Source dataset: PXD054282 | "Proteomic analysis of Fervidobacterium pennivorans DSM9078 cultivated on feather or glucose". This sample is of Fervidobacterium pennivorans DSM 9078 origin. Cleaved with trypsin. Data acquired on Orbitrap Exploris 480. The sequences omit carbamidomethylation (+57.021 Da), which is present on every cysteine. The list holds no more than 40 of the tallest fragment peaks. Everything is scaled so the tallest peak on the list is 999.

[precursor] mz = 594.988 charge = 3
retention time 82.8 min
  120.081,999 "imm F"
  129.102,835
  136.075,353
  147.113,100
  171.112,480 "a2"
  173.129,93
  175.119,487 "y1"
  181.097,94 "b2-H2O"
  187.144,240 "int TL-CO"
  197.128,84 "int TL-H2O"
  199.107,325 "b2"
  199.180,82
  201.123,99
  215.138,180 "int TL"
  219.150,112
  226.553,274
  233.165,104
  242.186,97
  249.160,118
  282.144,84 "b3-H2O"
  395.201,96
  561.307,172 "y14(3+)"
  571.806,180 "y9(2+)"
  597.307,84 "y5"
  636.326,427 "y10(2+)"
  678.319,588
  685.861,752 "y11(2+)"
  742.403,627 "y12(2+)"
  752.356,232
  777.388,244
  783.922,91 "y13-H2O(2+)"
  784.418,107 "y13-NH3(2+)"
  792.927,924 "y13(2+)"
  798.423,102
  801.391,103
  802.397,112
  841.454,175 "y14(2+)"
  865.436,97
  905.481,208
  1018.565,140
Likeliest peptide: TPTLVEIFREHGIDR, very strong, 99%
Mods: none; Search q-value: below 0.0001; Source protein: DNA-directed RNA polymerase subunit beta (rpoB, H9UF09); Position in protein: 257-271; Measured neutral mass: 1781.942 Da